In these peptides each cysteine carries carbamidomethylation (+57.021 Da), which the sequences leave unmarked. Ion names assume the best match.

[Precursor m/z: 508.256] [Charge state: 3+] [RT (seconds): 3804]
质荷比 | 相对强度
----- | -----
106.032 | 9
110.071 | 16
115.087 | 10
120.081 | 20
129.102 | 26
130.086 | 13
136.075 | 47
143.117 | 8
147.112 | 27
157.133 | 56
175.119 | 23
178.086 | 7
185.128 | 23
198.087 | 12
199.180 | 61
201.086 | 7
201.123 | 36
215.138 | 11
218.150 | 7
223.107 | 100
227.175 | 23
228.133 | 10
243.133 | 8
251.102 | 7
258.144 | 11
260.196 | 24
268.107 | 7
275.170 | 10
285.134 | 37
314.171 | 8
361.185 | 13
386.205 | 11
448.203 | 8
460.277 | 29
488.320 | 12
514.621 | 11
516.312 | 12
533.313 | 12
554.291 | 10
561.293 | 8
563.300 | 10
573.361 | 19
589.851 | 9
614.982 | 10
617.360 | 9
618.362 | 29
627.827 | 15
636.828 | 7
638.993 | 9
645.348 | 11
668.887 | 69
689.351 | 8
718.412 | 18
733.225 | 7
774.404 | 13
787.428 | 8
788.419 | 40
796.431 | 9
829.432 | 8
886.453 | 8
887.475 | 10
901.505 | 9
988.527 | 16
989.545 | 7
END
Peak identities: 110.07 [immonium H], 120.08 [immonium F], 129.10 [y(1)-H2O], 130.09 [y(1)-NH3], 136.08 [immonium Y], 147.11 [y(1)], 223.11 [a(2)], 251.10 [b(2)], 258.14 [y(2)-NH3], 275.17 [y(2)], 314.17 [y(5)-H2O 2+], 386.21 [y(3)-NH3], 516.31 [y(4)], 554.29 [y(9)-H2O 2+], 563.30 [y(9) 2+], 627.83 [y(10)-H2O 2+], 636.83 [y(10) 2+], 645.35 [y(5)], 774.40 [y(6)], 887.48 [y(7)], 988.53 [y(8)]
Peptide: SYFHTIEELQQK
Match probability: 0.99
Modified residues: none; Theoretical neutral mass: 1521.7464 Da; Matched intensity: 35%; Bonds covered: 9 of 11; Taxon: Homo sapiens; Termini: one end was not made by the enzyme; Order taken from the database: S1-Y2, L9-Q10

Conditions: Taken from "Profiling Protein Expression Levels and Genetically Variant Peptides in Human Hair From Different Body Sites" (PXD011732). organism=Homo sapiens. Digestion protease: trypsin. Instrument and fragmentation method: Q Exactive, HCD.